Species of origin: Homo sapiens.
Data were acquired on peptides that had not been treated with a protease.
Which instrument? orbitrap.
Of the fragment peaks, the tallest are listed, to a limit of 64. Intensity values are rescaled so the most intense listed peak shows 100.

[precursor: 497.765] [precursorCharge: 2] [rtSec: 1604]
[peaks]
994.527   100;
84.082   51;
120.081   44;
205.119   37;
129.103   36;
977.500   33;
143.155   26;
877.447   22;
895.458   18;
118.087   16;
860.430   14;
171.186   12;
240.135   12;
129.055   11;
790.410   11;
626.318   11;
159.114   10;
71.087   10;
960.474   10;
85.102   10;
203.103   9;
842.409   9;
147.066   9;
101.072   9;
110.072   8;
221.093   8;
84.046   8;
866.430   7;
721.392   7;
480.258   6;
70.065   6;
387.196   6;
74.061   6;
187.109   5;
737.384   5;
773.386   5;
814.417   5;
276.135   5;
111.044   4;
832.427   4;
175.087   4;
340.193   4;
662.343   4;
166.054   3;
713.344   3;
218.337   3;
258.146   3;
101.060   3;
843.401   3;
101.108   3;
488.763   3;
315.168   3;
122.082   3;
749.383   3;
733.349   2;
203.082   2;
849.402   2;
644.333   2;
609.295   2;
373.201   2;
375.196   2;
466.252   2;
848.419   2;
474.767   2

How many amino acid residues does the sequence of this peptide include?
Residues: 8.

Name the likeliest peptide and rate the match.
KEKEFQSV (high, 99%)

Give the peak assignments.
immonium E-H2O: 84.046
immonium K-NH3: 84.082
immonium Q: 101.072
a1: 101.108
y1: 118.087
immonium F: 120.081
y2-H2O: 187.109
y2: 205.119
b2-H2O: 240.135
b2: 258.146
y3-H2O: 315.168
b6-NH3 2+: 387.196
precursor-H2O 2+: 488.763
y5: 609.295
b5-H2O: 644.333
b5: 662.343
y6: 737.384
b6-NH3: 773.386
b6: 790.410
y7-H2O: 848.419
y7-NH3: 849.402
b7-NH3: 860.430
y7: 866.430
b7: 877.447
precursor: 994.527

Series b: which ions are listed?
b2, b5, b6 and b7.

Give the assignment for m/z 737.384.
Ion: y6. m/z: 737.384. Corresponds to the last 6 residues (KEFQSV), charge 1+.

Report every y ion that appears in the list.
y1, y2, y5, y6 and y7.

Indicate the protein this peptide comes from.
Pre-mRNA cleavage complex 2 protein Pcf11 (PCF11, O94913), residues 1425 to 1432.